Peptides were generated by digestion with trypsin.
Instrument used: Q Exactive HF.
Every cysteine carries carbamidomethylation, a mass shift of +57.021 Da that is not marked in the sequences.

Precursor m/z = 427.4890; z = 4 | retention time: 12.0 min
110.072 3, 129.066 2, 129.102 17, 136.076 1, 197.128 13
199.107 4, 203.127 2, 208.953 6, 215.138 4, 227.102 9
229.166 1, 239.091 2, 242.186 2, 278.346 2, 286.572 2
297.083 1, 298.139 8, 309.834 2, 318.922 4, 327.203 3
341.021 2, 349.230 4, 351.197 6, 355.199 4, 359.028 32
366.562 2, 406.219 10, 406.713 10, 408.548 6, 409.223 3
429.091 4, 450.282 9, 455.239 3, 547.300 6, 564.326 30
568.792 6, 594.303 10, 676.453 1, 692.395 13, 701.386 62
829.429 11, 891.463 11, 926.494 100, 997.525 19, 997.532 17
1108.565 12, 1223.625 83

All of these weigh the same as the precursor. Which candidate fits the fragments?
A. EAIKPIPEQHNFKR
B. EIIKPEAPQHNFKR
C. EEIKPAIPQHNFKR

B: EIIKPEAPQHNFKR. How many b and y ions does each candidate match? 5 for A, 8 for B and 6 for C.

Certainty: confident
Matched peaks:
H immonium 110.072
int. PE-CO 199.107
a2 215.138
int. PE 227.102
int. IK 242.186
int. PEA 298.139
y5(2+) 351.197
int. KPE 355.199
y6-NH3(2+) 406.713
y10(3+) 408.548
y3 450.282
y7-NH3(2+) 455.239
y4-NH3 547.300
y4 564.326
b6-H2O 692.395
y5 701.386
y7 926.494
y8 997.532
y9-H2O 1108.565
y10 1223.625